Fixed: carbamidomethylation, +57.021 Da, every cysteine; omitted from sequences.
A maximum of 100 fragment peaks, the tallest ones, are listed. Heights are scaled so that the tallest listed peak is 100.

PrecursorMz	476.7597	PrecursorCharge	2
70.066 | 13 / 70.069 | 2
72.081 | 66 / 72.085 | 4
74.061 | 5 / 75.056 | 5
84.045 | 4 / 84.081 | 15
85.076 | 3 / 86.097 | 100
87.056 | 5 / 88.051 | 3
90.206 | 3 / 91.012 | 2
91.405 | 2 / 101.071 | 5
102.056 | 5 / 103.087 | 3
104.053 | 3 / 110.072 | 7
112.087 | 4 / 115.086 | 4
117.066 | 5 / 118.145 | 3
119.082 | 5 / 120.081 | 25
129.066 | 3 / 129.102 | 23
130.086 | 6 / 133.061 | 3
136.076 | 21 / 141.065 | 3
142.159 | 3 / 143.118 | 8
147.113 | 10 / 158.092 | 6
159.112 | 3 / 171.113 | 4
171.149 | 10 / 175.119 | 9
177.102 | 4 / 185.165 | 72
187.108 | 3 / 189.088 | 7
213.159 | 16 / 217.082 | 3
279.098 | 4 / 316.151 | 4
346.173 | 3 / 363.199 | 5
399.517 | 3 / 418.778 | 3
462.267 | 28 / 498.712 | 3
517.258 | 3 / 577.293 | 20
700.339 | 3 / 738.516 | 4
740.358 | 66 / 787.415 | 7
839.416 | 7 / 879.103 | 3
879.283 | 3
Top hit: LVYDVTSR (confidence 99%)
Modified residues: none | Chemical formula: C42H69N11O14 | Bonds covered: 6 of 7 | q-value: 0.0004 | Source protein: Leucine--tRNA ligase (leuS, B0MC69) | Residues: 662-669 | Organism: Anaerostipes caccae | Precursor neutral mass: 951.505 Da | Order not fixed by the main ion series: T6-S7
Ion assignments: 72.08: imm V | 74.06: imm T | 86.10: imm L/I | 112.09: imm R-NH3 | 136.08: imm Y | 158.09: y1-NH3 | 175.12: y1 | 185.17: a2 | 189.09: internal TS | 213.16: b2 | 279.10: internal YD | 316.15: internal DVT | 346.17: y3-NH3 | 363.20: y3 | 462.27: y4 | 577.29: y5 | 740.36: y6 | 839.42: y7

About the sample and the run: The study covers Anaerostipes caccae and Pseudoramibacter alactolyticus. The sample: material: cells; time: mid-exponential phase. The proteins had been digested by trypsin. Setup: Q Exactive, HCD.